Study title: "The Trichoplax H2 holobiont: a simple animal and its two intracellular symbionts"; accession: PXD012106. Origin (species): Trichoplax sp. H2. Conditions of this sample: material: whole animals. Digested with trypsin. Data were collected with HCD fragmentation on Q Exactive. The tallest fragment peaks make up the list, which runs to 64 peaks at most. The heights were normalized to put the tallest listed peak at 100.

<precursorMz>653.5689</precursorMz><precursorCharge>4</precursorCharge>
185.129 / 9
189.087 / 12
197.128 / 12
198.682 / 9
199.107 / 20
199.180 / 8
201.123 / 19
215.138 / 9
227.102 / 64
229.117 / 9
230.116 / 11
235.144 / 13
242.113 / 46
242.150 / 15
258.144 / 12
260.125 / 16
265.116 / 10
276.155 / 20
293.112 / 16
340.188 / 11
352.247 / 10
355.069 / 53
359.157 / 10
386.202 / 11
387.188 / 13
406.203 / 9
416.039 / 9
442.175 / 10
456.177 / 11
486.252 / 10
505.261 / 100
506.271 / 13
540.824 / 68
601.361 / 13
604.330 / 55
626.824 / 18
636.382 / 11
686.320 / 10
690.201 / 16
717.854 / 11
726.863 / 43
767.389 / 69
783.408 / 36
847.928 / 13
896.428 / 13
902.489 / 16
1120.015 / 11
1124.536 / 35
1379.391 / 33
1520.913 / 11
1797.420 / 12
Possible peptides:
- STAISMYYELAEKDLEYVTQEK [very strong]
Modified residues: none
Calculated mass: 2610.2411 Da
Intensity explained: 57%
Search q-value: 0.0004
Residues the ladder does not order: S1-T2, S5-Y8, A11-E12, D14-L15, T19-Q20, E21-K22
Peak labels: 505.261 [y4] | 767.389 [y6] | 604.330 [y5] | 242.113 [b3-H2O] | 726.863 [y12^2+] | 783.408 [y13^2+] | 1124.536 [y9] | 276.155 [y2] | 201.123 [int. IS] | 626.824 [y10^2+] | 260.125 [b3] | 293.112 [int. YE] | 387.188 [y3-NH3] | 847.928 [y14^2+] | 896.428 [y7] | 258.144 [y2-H2O] | 189.087 [b2] | 386.202 [y3-H2O] | 1120.015 [y18^2+] | 456.177 [int. YYE] | 717.854 [y12-H2O^2+] | 486.252 [int. EKDL] | 265.116 [int. YE-CO] | 359.157 [int. TQE] | 185.129 [int. AI] | 229.117 [int. DL]